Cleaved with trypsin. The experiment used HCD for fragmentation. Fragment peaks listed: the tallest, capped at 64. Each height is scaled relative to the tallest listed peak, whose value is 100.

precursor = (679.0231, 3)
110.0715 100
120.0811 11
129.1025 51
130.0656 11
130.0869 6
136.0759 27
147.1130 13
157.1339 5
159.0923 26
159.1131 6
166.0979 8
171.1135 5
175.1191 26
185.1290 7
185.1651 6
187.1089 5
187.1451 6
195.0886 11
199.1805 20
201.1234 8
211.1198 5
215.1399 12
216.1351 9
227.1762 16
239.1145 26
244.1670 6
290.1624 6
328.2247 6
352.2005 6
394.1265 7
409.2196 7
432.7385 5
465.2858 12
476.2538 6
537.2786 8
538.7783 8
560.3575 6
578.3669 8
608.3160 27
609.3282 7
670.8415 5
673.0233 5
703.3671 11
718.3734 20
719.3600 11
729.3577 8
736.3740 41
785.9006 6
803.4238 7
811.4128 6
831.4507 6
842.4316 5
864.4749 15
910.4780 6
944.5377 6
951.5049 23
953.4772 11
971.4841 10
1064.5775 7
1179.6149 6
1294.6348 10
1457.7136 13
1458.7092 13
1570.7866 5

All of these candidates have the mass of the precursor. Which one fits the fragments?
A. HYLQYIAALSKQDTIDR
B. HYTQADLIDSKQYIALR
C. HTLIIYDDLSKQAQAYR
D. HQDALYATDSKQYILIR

Answer: C

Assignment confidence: 0.99
Interpreted peaks:
- 110.0715: H immonium
- 136.0759: Y immonium
- 175.1191: y1
- 187.1451: int. TL-CO
- 199.1805: int. LI-CO
- 201.1234: int. LS
- 211.1198: a2
- 215.1399: int. TL
- 216.1351: int. SK
- 227.1762: int. LI
- 239.1145: b2
- 328.2247: int. TLI
- 352.2005: b3
- 394.1265: int. YDD
- 409.2196: y3
- 432.7385: y7^2+
- 465.2858: b4
- 476.2538: y8^2+
- 537.2786: y4
- 560.3575: b5-H2O
- 578.3669: b5
- 608.3160: y5
- 673.0233: precursor-H2O^3+
- 729.3577: y12^2+
- 736.3740: y6
- 785.9006: y13^2+
- 842.4316: y14^2+
- 864.4749: y7
- 951.5049: y8
- 953.4772: b8-H2O
- 971.4841: b8
- 1064.5775: y9
- 1179.6149: y10
- 1294.6348: y11
- 1457.7136: y12
- 1458.7092: y12 isotope
- 1570.7866: y13